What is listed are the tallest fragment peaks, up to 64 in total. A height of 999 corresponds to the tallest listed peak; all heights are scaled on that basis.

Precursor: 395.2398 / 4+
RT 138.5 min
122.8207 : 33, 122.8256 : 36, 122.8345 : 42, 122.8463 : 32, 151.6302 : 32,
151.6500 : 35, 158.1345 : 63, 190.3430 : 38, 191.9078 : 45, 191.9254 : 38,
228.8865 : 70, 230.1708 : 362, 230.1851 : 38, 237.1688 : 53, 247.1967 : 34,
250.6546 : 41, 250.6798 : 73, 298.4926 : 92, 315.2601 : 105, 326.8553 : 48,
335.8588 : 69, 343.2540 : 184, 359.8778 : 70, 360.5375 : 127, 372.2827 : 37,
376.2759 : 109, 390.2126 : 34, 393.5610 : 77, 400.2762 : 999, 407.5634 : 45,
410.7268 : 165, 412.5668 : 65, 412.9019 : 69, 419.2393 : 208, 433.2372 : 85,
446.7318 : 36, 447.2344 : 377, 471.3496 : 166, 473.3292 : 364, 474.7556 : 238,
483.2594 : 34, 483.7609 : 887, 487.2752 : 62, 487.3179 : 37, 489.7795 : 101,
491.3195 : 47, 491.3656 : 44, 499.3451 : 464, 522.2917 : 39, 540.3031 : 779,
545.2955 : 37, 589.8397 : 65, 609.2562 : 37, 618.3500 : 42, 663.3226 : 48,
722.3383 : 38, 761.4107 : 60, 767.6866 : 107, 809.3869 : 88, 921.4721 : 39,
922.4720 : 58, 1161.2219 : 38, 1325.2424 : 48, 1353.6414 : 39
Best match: [TMT6plex]-IGVIENLVPK[TMT6plex] + a calcium ion in place of two protons (+37.947 Da) (site open)
Reliability: high
Protein: Phosphoglycerate kinase (pgk, A0A0E3D3P6)
Residues: 208-217
Species: Lacticaseibacillus rhamnosus
Measured neutral mass: 1576.930 Da
Peak assignments:
122.8207 : 33 unassigned, 122.8256 : 36 unassigned, 122.8345 : 42 unassigned, 122.8463 : 32 unassigned, 151.6302 : 32 unassigned,
151.6500 : 35 unassigned, 158.1345 : 63 unassigned, 190.3430 : 38 unassigned, 191.9078 : 45 unassigned, 191.9254 : 38 unassigned,
228.8865 : 70 unassigned, 230.1708 : 362 cleaved tag, 230.1851 : 38 unassigned, 237.1688 : 53 y2(2+), 247.1967 : 34 unassigned,
250.6546 : 41 unassigned, 250.6798 : 73 unassigned, 298.4926 : 92 unassigned, 315.2601 : 105 a1, 326.8553 : 48 unassigned,
335.8588 : 69 unassigned, 343.2540 : 184 b1, 359.8778 : 70 unassigned, 360.5375 : 127 unassigned, 372.2827 : 37 a2,
376.2759 : 109 y1, 390.2126 : 34 unassigned, 393.5610 : 77 unassigned, 400.2762 : 999 b2, 407.5634 : 45 unassigned,
410.7268 : 165 unassigned, 412.5668 : 65 unassigned, 412.9019 : 69 unassigned, 419.2393 : 208 unassigned, 433.2372 : 85 unassigned,
446.7318 : 36 unassigned, 447.2344 : 377 unassigned, 471.3496 : 166 a3, 473.3292 : 364 y2, 474.7556 : 238 y6-H2O(2+),
483.2594 : 34 unassigned, 483.7609 : 887 y6(2+), 487.2752 : 62 unassigned, 487.3179 : 37 unassigned, 489.7795 : 101 unassigned,
491.3195 : 47 unassigned, 491.3656 : 44 unassigned, 499.3451 : 464 b3, 522.2917 : 39 unassigned, 540.3031 : 779 y7(2+),
545.2955 : 37 unassigned, 589.8397 : 65 y8(2+), 609.2562 : 37 unassigned, 618.3500 : 42 y9(2+), 663.3226 : 48 unassigned,
722.3383 : 38 unassigned, 761.4107 : 60 b5-H2O, 767.6866 : 107 unassigned, 809.3869 : 88 unassigned, 921.4721 : 39 unassigned,
922.4720 : 58 unassigned, 1161.2219 : 38 unassigned, 1325.2424 : 48 unassigned, 1353.6414 : 39 unassigned

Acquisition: The material is from Lacticaseibacillus rhamnosus. Sample conditions: strain: BS-Pro-8 (KCTC 15876BP); material: bacterial vesicles (extracellular vesicles and cell-derived vesicles, pooled); method: TMT 6-plex, nano-LC C18, Orbitrap Exploris 480; tmt channels: extracellular vesicles and cell-derived vesicles. Proteolytic enzyme: trypsin. The data were collected using HCD fragmentation.